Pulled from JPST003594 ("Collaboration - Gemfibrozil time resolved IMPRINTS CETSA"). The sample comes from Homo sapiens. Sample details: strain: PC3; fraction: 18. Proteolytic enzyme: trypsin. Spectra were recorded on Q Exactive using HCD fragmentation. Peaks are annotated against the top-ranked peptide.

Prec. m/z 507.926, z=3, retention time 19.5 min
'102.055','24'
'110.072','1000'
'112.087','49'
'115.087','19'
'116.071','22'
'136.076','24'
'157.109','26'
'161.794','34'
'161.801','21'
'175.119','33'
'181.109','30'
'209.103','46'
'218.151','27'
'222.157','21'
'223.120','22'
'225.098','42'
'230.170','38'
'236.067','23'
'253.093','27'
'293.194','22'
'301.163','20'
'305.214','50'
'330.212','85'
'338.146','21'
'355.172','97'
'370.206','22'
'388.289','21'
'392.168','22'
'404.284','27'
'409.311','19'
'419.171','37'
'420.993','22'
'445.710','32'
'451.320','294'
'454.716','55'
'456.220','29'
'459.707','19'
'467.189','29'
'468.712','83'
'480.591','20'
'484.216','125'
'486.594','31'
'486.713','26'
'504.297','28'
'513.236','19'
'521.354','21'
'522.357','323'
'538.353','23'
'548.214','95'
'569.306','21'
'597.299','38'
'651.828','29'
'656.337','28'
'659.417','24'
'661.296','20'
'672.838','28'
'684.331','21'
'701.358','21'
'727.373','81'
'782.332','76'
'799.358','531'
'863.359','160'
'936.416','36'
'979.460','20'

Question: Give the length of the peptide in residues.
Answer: It contains 10 residues.

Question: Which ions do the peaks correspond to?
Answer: immonium E = 102.055 | immonium H = 110.072 | immonium R-NH3 = 112.087 | internal-HA-CO = 181.109 | internal-HA = 209.103 | internal-DH-CO = 225.098 | internal-DH = 253.093 | tag ion = 305.214 | y3(2+) = 330.212 | b3-CH4SO = 355.172 | b3 = 419.171 | y1 = 451.320 | b4-CH4SO = 484.216 | precursor-CH4SO(3+) = 486.594 | y2 = 522.357 | b4 = 548.214 | b5-CH4SO = 597.299 | y3 = 659.417 | b5 = 661.296 | b6-CH4SO = 684.331 | b7-CH4SO = 799.358 | b7 = 863.359 | b8-CH4SO = 936.416

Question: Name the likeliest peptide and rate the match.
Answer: RM[Oxidation]DEISDHAK[TMTpro] [high]

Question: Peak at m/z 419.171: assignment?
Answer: m/z 419.171 represents b3, namely the first 3 residues (RMD), charge 1+.

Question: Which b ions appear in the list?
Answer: b3, b4, b5 and b7.

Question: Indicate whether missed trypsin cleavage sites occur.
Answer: After R1; 1 in total.